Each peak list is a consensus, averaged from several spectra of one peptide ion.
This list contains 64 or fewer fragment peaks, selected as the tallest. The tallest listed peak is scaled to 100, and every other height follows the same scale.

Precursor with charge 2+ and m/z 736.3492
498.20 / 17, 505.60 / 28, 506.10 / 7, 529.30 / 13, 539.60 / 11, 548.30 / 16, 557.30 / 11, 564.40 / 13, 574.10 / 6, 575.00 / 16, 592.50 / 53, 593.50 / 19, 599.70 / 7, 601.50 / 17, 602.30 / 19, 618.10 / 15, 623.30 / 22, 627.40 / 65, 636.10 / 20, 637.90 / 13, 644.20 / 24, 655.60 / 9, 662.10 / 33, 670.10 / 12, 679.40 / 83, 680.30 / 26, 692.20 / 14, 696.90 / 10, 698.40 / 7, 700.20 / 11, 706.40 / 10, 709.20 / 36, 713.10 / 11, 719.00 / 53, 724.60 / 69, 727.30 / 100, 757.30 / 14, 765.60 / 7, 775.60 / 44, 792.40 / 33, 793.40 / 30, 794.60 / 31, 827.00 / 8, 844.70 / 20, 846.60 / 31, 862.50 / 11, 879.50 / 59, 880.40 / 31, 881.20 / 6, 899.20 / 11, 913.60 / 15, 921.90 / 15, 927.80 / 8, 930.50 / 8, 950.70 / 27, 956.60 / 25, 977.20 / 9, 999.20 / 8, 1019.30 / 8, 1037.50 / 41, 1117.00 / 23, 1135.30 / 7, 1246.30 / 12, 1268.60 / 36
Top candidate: ISFSSASLSSGEDGK, probability 0.99
Explained intensity: 31%
Protein match: Intermembrane lipid transfer protein vps1301 (vps1301, P87319)
Species: Schizosaccharomyces pombe
Residues whose order the peaks leave open: I1-S4, S10-D13, G14-K15
What each peak is:
727.30	p-H2O 2+
679.40	y7
879.50	y9
592.50	y6
1037.50	y11
1268.60	b13
792.40	y8
950.70	y10
862.50	b9-H2O or y9-NH3
1019.30	y11-H2O
574.10	y6-H2O

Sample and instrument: The sample comes from Schizosaccharomyces pombe. Dissociation method: CID. MS2 resolution: low (0.5 m/z tolerance).